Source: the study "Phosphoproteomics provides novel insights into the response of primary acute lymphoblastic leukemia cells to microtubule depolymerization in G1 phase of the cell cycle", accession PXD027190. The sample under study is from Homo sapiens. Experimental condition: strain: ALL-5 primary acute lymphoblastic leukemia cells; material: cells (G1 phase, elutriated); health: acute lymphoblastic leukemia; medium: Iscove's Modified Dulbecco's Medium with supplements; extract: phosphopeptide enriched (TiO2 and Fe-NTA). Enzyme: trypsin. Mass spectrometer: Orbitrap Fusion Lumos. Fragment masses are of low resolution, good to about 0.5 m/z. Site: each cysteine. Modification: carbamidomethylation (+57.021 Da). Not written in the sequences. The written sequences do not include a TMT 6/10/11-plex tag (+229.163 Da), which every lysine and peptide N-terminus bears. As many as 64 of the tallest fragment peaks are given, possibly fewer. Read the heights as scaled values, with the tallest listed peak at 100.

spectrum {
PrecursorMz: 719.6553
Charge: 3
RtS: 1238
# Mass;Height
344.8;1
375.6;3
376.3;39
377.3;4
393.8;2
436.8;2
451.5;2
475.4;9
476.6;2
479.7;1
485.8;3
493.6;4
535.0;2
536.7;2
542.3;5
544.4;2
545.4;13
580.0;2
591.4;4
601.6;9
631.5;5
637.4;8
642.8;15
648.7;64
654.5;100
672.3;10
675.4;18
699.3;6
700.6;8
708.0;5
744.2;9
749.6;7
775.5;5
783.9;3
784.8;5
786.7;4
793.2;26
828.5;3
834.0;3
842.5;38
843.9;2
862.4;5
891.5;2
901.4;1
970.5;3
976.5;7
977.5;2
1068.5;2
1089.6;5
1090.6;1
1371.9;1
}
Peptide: TGNESGSNLS[Phospho]DSGS[Phospho]VK
Reliability: 80%
Other candidates: TGNESGSNLS[Phospho]DS[Phospho]GSVK - 15%
Positional isomers that this scan does not fully resolve.
Taxon: Homo sapiens
Precursor neutral mass: 2155.944 Da
Peak annotations, assuming the first: y1+ = 376.3, y1+ M+1 = 377.3, y2+ = 475.4, y7-H3PO4++ = 485.8, y8-H3PO4++ = 542.3, y3-H3PO4+ = 544.4, b9++ = 545.4, b10-H3PO4++ = 580.0, y8++ = 591.4, y4-H3PO4+ = 601.6, b4+ = 631.5, b11-H3PO4++ = 637.4, y10-H3PO4++ = 642.8, y9++ = 648.7, y4+ = 699.3, b13-H2O++ = 749.6, b6+ = 775.5, y5+ = 786.7, b14-H3PO4++ = 793.2, y13++ = 828.5, b7+ = 862.4, y7-H3PO4+ = 970.5, b8+ = 976.5, b8+ M+1 = 977.5, y7+ = 1068.5, b9+ = 1089.6, b9+ M+1 = 1090.6